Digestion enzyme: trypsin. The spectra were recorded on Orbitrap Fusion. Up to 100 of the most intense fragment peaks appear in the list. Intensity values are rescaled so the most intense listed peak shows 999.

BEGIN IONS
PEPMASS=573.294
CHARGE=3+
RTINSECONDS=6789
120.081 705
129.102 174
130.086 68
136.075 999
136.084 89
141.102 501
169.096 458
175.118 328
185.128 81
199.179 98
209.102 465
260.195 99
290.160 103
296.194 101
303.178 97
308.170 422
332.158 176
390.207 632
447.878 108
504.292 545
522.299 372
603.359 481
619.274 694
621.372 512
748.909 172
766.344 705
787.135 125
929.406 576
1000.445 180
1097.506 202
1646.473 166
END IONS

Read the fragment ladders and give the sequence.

The precursor's neutral mass is 1716.860 Da, given m/z 573.294 and charge 3+.

The y ions, taken from the C-terminus, build up from water plus a proton (19.018):
y1 175.118: +156.100 = R
y2 303.178: +128.060 = Q
y3 390.207: +87.029 = S
y5 619.274: +229.067 = tentatively D + N, order unknown
y6 766.344: +147.070 = F
y7 929.406: +163.062 = Y
y8 1000.445: +71.039 = A
y9 1097.506: +97.061 = P
Last y ion to whole peptide (MH+): 620.36 = unidentified residues

Start at 1.007 (a proton) and follow the b series from the N-terminus:
b2 209.102: +208.095 = tentatively A + H, order unknown
b3 308.170: +99.068 = V
b5 522.299: +214.129 = tentatively L/I + T, order unknown
b6 621.372: +99.073 = V

That gives (208.095 Da)V(214.129 Da)VPAYF(229.067 Da)SQR; these steps do not settle the rest.

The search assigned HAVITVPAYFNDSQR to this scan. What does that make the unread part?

Gap 208.095 -> HA (208.096)
Gap 214.129 -> IT (214.132)
Gap 229.067 -> ND (229.070)
The peptide's calculated mass is 1716.858 Da.

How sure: 0.99
Assignments:
ion	m/z
imm. Y	136.075
imm. F	120.081
y6	766.344
y5	619.274
y3	390.207
y7	929.406
b5-H2O	504.292
b6	621.372
int(PA-CO)	141.102
b6-H2O	603.359
b2	209.102
int(PA)	169.096
b3	308.170
b5	522.299
y1	175.118
y9	1097.506
y8	1000.445
int(PAY)	332.158
b3-H2O	290.160
y2	303.178